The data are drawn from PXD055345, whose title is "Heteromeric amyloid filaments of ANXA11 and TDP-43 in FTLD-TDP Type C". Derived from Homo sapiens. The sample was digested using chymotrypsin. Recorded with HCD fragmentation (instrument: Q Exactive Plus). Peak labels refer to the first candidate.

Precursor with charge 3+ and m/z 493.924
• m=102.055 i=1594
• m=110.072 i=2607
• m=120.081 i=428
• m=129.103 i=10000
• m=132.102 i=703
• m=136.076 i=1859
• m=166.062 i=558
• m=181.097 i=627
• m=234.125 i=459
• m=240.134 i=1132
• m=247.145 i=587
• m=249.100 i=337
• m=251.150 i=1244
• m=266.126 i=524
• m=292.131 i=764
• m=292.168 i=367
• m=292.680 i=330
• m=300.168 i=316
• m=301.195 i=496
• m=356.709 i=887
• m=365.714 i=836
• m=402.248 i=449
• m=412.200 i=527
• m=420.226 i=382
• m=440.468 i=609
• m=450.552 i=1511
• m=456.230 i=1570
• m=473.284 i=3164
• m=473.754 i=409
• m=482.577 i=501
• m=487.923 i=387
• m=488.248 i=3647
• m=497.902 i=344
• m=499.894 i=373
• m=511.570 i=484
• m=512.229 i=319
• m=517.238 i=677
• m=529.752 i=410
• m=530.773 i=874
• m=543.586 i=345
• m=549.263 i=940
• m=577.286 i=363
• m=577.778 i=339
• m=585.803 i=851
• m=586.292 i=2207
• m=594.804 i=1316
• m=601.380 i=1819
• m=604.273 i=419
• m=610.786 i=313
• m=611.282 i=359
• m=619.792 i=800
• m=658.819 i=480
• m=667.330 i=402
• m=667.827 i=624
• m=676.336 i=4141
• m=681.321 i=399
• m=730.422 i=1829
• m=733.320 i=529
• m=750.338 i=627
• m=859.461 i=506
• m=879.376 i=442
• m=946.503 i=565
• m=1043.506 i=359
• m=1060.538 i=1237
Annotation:
ion	m/z
y1 +L	132.102
y3 +RN	402.248
y4 +A	473.284
y5 +K	601.380
y5++	301.195
y6 +E	730.422
y6++	365.714
y7 +E	859.461
y8 +S	946.503
y8++	473.754
y9 +N	1060.538
y9++	530.773
y10++ +Q	594.804
y11++ +Y	676.336
b2 +KY	292.168
b3 +Q	420.226
b6 +NSE	750.338
b7 +E	879.376
y5-NH3++	292.680
y6-H2O++	356.709
y9-NH3	1043.506
y10-H2O++	585.803
y10-NH3++	586.292
y11-H2O++	667.330
y11-NH3++	667.827
b4-NH3	517.238
b5-NH3	604.273
b6-NH3	733.320
p-H2O+++	487.923
p-NH3+++	488.248
internal YQ	292.131
imm. E	102.055
imm. Y	136.076
Peptide: KYQNSEEKARNL
Certainty: 99%
Not ruled out: none in contention
Mods: none
Elemental formula: C62H102N20O22
Calculated monoisotopic mass: 1478.7478 Da
Matched intensity: 54%
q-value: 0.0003
Protein: Shootin-1 (SHTN1, A0MZ66)
Position in protein: 323-334
Protein's organism: Homo sapiens